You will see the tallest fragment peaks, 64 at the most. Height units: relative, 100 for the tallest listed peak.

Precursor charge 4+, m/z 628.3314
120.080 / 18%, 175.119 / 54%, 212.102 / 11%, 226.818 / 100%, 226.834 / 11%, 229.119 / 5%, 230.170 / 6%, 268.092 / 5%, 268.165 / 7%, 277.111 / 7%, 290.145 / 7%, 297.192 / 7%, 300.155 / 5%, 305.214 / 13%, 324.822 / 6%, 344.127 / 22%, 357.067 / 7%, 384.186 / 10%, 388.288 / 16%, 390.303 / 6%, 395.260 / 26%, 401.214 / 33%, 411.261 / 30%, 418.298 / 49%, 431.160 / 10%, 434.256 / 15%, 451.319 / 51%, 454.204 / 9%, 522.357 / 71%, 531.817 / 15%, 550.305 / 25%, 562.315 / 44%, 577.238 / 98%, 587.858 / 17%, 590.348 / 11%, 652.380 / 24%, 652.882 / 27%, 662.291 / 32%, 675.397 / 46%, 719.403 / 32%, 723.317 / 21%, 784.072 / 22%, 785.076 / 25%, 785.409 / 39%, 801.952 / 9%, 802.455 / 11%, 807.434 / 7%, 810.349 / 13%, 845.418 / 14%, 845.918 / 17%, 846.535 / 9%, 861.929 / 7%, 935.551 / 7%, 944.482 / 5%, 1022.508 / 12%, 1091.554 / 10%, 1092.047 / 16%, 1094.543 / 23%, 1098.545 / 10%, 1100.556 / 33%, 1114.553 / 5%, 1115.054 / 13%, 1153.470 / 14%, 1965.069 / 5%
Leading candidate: HYDHAVSPMDVALDIGPGLAK[TMTpro]
Estimated confidence: near certain
Alternative assignments: none in contention
Mods: a TMTpro tag on K21
Formula: C106[13C]7H177N27[15N]2O33S
Calculated mass: 2509.2960 Da
Precursor error: +0.2 ppm
Cleavages seen: 10 of 20
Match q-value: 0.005
Precursor neutral mass: 2509.296 Da
Order taken from the database: H1-H4, A5-V6, M9-D10, V11-A12, L13-I15, P17-L19
Fragment annotation: 212.102 [int. GPG] | 268.165 [int. IGP] | 277.111 [b4^2] | 300.155 [int. ALD] | 305.214 [whole tag] | 344.127 [int. PMD] | 395.260 [y5^2] | 431.160 [int. SPMD] | 451.319 [y1] | 454.204 [b8^2] | 522.357 [y2] | 577.238 [b10^2] | 662.291 [b12^2] | 723.317 [b6] | 802.455 [y13^2] | 810.349 [b7] | 846.535 [y6] | 1153.470 [b10]

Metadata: Enzyme used for proteolysis: trypsin. Spectrometer: Orbitrap Fusion Lumos.